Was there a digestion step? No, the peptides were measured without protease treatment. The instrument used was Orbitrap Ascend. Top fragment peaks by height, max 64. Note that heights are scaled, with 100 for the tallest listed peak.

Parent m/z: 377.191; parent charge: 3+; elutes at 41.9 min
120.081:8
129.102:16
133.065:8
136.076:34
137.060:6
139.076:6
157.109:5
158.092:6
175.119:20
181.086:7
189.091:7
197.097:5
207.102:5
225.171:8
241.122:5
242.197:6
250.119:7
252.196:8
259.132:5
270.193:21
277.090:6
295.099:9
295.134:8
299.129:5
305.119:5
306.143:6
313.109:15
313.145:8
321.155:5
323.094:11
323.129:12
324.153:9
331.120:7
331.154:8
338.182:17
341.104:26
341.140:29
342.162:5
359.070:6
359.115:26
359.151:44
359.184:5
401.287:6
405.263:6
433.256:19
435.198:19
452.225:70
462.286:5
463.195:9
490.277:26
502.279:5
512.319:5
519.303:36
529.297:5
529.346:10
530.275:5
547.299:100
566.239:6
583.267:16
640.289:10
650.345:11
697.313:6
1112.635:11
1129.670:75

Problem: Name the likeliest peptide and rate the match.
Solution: RLYGGMNYR - 99%

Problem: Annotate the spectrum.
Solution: 136.076 (imm. Y) | 157.109 (y(1)-H2O) | 158.092 (y(1)-NH3) | 175.119 (y(1)) | 242.197 (a(2)) | 270.193 (b(2)) | 321.155 (y(2)-NH3) | 338.182 (y(2)) | 405.263 (a(3)) | 433.256 (b(3)) | 435.198 (y(3)-NH3) | 452.225 (y(3)) | 462.286 (a(4)) | 490.277 (b(4)) | 519.303 (a(5)) | 530.275 (b(5)-NH3) | 547.299 (b(5)) | 566.239 (y(4)-NH3) | 583.267 (y(4)) | 640.289 (y(5)) | 697.313 (y(6))

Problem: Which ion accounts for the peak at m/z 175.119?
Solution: m/z 175.119 is y(1): the last residue (R), charge 1+.

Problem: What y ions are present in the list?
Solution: y1, y2, y3, y4, y5 and y6.